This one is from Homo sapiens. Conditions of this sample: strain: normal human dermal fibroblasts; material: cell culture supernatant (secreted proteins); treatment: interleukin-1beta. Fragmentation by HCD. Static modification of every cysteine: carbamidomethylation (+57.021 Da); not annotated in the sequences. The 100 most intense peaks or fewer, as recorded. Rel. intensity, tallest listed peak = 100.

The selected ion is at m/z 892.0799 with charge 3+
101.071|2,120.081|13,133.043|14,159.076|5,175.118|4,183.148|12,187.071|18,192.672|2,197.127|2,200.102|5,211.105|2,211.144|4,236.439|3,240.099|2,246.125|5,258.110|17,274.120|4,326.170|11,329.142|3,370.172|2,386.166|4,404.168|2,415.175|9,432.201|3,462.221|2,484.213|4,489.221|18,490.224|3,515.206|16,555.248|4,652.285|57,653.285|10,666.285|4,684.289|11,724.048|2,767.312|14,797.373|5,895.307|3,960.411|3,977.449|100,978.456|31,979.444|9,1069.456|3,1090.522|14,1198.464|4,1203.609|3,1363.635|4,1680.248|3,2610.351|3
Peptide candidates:
#1 DAAQEPTGNNAEICLLPLDYGPCR (0.99)
Modifications: only the fixed ones; Formula: C112H176N32O40S2; Calculated monoisotopic mass: 2673.2163 Da; Precursor mass error: +0.6 ppm; Intensity explained: 85%; Bonds covered: 14 of 23; Observed mass: 2673.218 Da
Marked peaks: y8 977.45, y5 652.29, y8 isotope 978.46, y4 489.22, b2 187.07, b3 258.11, b5 515.21, y6 767.31, imm C(cam) 133.04, y9 1090.52, LP-CO internal 183.15, PLD internal 326.17, y5 isotope 653.29, y3-NH3 415.18, AQ internal 200.10, a2 159.08, IC-CO internal 246.13, PTGNNA internal 555.25, b4 386.17, y1 175.12, y11 1363.64, IC internal 274.12, PTGNN internal 484.21, LP internal 211.14, y10 1203.61, y8-NH3 960.41, b11 1069.46, y3 432.20, y4 isotope 490.22, AQE internal 329.14, imm Q 101.07, PTGN internal 370.17, b3-H2O 240.10